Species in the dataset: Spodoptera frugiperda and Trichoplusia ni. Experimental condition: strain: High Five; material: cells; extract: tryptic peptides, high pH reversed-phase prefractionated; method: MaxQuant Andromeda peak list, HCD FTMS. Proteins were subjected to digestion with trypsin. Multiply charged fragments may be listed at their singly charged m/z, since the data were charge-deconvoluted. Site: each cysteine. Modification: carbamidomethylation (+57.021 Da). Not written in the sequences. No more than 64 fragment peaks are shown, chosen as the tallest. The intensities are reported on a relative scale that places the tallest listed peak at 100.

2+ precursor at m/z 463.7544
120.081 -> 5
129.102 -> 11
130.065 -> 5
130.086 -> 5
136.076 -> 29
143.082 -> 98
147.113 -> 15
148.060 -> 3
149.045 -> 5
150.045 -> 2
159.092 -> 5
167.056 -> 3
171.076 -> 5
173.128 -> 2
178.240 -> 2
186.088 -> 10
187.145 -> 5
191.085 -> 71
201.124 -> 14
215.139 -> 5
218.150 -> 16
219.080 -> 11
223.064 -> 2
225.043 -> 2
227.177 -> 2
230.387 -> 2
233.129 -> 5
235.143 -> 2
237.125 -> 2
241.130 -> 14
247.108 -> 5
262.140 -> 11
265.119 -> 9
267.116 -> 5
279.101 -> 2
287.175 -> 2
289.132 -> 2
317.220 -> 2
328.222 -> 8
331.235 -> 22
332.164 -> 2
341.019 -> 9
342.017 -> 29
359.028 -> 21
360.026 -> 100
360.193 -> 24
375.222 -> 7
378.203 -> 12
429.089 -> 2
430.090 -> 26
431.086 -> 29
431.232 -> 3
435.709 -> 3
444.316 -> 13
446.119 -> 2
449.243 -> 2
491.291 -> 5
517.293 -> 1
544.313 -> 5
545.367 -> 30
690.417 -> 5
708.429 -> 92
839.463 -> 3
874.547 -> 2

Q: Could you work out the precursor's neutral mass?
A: In daltons, 925.494, from (m/z − 1.00728) × 2.

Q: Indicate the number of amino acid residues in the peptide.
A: 8 residues long.

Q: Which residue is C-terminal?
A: Lysine, K.

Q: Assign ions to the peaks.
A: 147.113 y1 +K | 218.150 y2 +A | 331.235 y3 +L | 444.316 y4 +I | 545.367 y5 +T | 708.429 y6 +Y | 839.463 y7 +M | 219.080 b2 +SM | 129.102 y1-H2O | 130.086 y1-NH3 | 201.124 y2-NH3 | 690.417 y6-H2O | 191.085 a2 | 328.222 internal TIL | 360.193 internal YTI-H2O | 378.203 internal YTI | 491.291 internal YTIL | 136.076 immonium Y

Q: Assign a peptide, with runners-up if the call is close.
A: SMYTILAK
Match probability: 0.99